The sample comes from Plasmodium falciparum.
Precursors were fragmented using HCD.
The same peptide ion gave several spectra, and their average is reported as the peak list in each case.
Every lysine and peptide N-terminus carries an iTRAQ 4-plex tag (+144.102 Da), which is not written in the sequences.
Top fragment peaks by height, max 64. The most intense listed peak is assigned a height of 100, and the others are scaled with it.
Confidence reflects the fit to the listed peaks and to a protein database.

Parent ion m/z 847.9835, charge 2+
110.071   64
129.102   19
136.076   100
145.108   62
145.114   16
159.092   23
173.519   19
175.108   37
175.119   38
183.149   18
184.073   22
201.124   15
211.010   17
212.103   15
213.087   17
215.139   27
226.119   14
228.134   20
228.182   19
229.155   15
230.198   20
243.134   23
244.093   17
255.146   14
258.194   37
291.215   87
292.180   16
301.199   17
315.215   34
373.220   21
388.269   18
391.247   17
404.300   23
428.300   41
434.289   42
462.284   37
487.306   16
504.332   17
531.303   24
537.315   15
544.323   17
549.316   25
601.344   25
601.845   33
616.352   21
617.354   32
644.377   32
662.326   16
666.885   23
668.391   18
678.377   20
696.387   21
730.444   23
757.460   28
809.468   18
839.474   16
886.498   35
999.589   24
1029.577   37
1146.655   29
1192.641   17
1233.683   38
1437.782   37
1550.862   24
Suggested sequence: LGFSFIEIGTITPR, very strong
Calculated mass: 1693.9525 Da; Species: Plasmodium falciparum; Order not shown by the fragments: G9-I11, T12-P13
Marked peaks:
110.071   64 "n/a"
129.102   19 "n/a"
136.076   100 "n/a"
145.108   62 "cleaved tag"
145.114   16 "n/a"
159.092   23 "n/a"
173.519   19 "n/a"
175.108   37 "n/a"
175.119   38 "y1"
183.149   18 "n/a"
184.073   22 "n/a"
201.124   15 "n/a"
211.010   17 "n/a"
212.103   15 "n/a"
213.087   17 "n/a"
215.139   27 "n/a"
226.119   14 "n/a"
228.134   20 "n/a"
228.182   19 "n/a"
229.155   15 "n/a"
230.198   20 "a1"
243.134   23 "n/a"
244.093   17 "n/a"
255.146   14 "y2-17"
258.194   37 "b1"
291.215   87 "n/a"
292.180   16 "n/a"
301.199   17 "n/a"
315.215   34 "b2"
373.220   21 "y3"
388.269   18 "n/a"
391.247   17 "n/a"
404.300   23 "n/a"
428.300   41 "n/a"
434.289   42 "a3"
462.284   37 "b3"
487.306   16 "n/a"
504.332   17 "n/a"
531.303   24 "b4-18"
537.315   15 "n/a"
544.323   17 "n/a"
549.316   25 "b4"
601.344   25 "n/a"
601.845   33 "n/a"
616.352   21 "n/a"
617.354   32 "y11^2+"
644.377   32 "y6"
662.326   16 "n/a"
666.885   23 "n/a"
668.391   18 "a5"
678.377   20 "b5-18"
696.387   21 "b5"
730.444   23 "n/a"
757.460   28 "y7"
809.468   18 "b6"
839.474   16 "precursor-17^2+"
886.498   35 "y8"
999.589   24 "y9"
1029.577   37 "n/a"
1146.655   29 "y10"
1192.641   17 "n/a"
1233.683   38 "y11"
1437.782   37 "y13"
1550.862   24 "n/a"